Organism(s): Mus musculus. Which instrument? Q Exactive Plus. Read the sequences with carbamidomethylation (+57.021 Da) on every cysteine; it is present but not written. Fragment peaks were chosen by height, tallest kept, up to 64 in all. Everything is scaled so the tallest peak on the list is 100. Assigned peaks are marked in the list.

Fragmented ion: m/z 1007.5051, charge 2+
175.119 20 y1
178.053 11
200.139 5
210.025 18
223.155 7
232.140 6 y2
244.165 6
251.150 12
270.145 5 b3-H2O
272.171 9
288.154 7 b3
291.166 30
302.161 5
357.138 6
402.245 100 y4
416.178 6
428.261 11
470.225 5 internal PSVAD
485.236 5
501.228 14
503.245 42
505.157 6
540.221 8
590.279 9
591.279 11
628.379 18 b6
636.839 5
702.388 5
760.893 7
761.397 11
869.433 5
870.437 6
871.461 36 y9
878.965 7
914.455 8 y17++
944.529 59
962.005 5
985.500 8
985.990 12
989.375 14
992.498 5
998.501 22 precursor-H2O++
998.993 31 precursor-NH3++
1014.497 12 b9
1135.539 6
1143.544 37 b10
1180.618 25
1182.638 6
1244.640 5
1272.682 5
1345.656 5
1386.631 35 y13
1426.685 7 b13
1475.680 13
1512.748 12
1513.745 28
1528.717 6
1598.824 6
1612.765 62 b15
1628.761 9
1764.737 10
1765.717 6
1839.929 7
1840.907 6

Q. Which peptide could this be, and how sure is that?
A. {"SVTLARPCEEPSVADAVGR": 0.99}